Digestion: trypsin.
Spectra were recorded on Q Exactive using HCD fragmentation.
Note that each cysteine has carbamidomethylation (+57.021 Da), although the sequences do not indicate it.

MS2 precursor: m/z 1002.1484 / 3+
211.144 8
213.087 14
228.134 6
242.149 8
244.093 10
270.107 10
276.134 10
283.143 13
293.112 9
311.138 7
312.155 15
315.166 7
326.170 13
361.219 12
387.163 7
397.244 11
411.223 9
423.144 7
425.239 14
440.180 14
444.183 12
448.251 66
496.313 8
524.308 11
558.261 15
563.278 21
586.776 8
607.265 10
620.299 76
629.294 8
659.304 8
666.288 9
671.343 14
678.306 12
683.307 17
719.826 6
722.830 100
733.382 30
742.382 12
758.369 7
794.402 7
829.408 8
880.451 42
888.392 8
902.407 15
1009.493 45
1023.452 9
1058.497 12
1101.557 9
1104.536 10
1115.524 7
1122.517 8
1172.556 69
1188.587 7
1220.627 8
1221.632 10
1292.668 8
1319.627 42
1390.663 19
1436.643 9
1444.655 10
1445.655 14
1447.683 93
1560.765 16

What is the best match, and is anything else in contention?
1. LPDVVM(ox)ACVGGGSNAIGAFYEFIGDSSVR (prob. 99%)

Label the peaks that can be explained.
211.144 b2
213.087 int PD
242.149 int AIG
276.134 int GAF
283.143 int FY-CO
293.112 int YE
311.138 int FY
312.155 int PDV
326.170 b3
361.219 y3
397.244 a4
411.223 int PDVV
425.239 b4
440.180 int FYE
448.251 y4
496.313 a5
524.308 b5
558.261 int PDVVM(ox)
563.278 y5
620.299 y6
629.294 int PDVVM(ox)A
671.343 b6
733.382 y7
742.382 b7
880.451 y8
902.407 b8
1009.493 y9
1058.497 b10
1115.524 b11
1319.627 y11
1390.663 y12
1444.655 b15
1445.655 b15 isotope
1447.683 y13
1560.765 y14

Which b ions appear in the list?
b2, b3, b4, b5, b6, b7, b8, b10, b11 and b15.

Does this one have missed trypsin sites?
There are none.

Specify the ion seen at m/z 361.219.
mz=361.219; ion=y3; description=the last 3 residues (SVR), charge 1+

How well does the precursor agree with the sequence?
The mass error is +4.2 ppm, as the calculated m/z is 1002.1442.